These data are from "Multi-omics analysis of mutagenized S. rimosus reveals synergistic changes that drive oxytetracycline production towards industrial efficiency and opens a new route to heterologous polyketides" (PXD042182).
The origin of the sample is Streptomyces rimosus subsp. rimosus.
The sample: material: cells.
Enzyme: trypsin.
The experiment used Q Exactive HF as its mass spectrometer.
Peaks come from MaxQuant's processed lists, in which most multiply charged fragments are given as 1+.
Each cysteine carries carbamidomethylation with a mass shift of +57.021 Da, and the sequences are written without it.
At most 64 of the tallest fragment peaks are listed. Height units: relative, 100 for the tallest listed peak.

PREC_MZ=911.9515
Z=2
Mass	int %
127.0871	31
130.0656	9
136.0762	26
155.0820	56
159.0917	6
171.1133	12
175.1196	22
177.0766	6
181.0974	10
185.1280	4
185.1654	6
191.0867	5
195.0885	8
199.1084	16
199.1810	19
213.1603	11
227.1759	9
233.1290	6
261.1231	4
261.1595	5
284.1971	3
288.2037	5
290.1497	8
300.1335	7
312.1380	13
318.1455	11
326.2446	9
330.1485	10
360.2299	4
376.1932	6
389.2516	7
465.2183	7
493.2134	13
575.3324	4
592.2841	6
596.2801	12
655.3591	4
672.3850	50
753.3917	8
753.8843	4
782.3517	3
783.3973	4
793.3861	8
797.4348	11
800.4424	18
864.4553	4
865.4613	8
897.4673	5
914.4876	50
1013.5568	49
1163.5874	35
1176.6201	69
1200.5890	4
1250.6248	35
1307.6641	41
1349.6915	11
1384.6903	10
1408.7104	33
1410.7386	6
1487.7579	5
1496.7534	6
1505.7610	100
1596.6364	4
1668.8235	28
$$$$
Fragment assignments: y1 +R 175.1196, y2 +I 288.2037, y3 +T 389.2516, y4 +W 575.3324, y5 +P 672.3850, y6 +Q 800.4424, y7 +N 914.4876, y8 +V 1013.5568, y9 +Y 1176.6201, y10 +M 1307.6641, y11 +T 1408.7104, y12 +P 1505.7610, y12^2 753.3917, y13 +Y 1668.8235, b2 +GP 155.0820, b3 +Y 318.1455, y5-NH3 655.3591, y7-NH3 897.4673, y12-H2O 1487.7579, b3-H2O 300.1335, a2 127.0871, a3 290.1497, internal PT-CO 171.1133, internal PT-H2O 181.0974, internal PT 199.1084, internal PY-CO 233.1290, internal PY 261.1231, internal PTM-H2O 312.1380, internal PTM 330.1485, internal YPTM 493.2134, internal PTMYV 592.2841, immonium Y 136.0762, immonium W 159.0917
Ranking: {"GPYPTMYVNQPWTIR": 0.99}
Formula: C85H123N21O22S; Mass error: +0.7 ppm; Explained intensity: 73%; Backbone bonds with an ion: 13 of 14; Protein: methylmalonyl-CoA mutase (mutB, A0ABY3YUR5); Location: 84-98; Measured neutral mass: 1821.888 Da; Order taken from the database: G1-P2